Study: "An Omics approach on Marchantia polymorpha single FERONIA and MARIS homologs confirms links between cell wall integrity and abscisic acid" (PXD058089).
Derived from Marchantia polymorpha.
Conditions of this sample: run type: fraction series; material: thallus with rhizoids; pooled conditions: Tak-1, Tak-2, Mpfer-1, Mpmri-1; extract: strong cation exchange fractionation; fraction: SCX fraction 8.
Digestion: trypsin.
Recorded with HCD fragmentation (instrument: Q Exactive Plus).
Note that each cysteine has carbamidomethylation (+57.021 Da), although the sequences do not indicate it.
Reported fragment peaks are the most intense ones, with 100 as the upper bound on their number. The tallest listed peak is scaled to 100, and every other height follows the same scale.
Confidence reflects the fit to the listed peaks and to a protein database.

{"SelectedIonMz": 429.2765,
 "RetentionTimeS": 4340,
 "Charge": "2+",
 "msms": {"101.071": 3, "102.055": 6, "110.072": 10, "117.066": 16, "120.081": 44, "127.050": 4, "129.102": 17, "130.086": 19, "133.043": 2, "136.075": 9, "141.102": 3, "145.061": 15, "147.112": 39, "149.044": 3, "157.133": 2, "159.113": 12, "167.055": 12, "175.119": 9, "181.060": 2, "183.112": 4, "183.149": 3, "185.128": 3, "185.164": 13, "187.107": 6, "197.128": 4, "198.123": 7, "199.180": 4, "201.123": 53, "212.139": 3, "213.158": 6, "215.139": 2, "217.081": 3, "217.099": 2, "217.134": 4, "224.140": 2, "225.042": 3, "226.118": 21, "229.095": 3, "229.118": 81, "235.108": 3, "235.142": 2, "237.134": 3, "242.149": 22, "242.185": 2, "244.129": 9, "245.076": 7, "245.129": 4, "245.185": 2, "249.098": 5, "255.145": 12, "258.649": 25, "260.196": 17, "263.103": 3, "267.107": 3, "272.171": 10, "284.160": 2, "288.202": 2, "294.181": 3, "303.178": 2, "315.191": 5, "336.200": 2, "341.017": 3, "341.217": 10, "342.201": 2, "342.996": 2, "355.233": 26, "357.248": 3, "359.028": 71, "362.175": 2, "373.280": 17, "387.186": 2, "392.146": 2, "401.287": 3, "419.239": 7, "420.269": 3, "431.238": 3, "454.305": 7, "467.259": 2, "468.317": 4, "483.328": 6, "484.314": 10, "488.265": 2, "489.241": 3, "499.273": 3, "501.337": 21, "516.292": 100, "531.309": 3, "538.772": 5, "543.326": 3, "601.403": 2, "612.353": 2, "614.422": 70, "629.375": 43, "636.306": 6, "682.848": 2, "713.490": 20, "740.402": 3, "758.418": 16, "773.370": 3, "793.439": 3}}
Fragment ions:
- imm(Q), 101.071
- a2, 117.066
- b2-H2O, 127.050
- y1-H2O, 129.102
- y1-NH3, 130.086
- b2, 145.061
- y1, 147.112
- b3-H2O, 226.118
- y2-H2O, 242.185
- b3, 244.129
- y2, 260.196
- int. VLQ, 341.217
- int. LQL, 355.233
- y6 2+, 357.248
- y3, 373.280
- prec-H2O 2+, 420.269
- int. VLQL, 454.305
- b5-H2O, 467.259
- int. LQLI, 468.317
- y4-H2O, 483.328
- y4-NH3, 484.314
- y4, 501.337
- y5, 614.422
- y6, 713.490
Best candidate: GSVLQLIK, 99%
Chemical formula: C39H72N10O11 | Intensity explained: 33% | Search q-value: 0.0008 | Observed mass: 856.538 Da